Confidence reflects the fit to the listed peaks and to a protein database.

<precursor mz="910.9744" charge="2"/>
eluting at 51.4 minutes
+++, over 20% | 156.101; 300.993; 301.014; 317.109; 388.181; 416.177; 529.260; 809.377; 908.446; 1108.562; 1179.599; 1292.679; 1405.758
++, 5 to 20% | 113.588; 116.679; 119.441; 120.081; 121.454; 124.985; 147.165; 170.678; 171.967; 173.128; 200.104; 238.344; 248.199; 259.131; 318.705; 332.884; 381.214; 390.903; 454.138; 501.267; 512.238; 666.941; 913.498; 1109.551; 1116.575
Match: SDNVLIAK[Lactyl]VNNAEYAK
Probability correct: 0.90
Other contenders: none in contention
Mods: lactylation on K8
Formula: C79H129N21O28
Calculated mass: 1819.9316 Da
Bonds covered: 8 of 15
Source protein: Vitellogenin-like (LOC127752334, A0A9C6XW84)
Measured neutral mass: 1819.934 Da
Stretches of unproven order: S1-N3, N10-E13, Y14-K16
Ion assignments:
381.21 → y3
809.38 → y7
908.45 → y8
1108.56 → y9
1179.60 → y10
1292.68 → y11
1405.76 → y12
317.11 → b3
416.18 → b4
529.26 → b5
913.50 → b8
512.24 → b5-NH3
388.18 → a4
501.27 → a5

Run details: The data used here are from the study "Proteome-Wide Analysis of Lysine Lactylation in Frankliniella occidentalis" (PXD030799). Species sampled: Frankliniella sp. BIOUG14947-G11. Experimental condition: material: whole insect; extract: anti-lactyllysine immunoaffinity enrichment. Digestion: trypsin. The peptide ions were fragmented by HCD; the mass spectrometer was Q Exactive HF.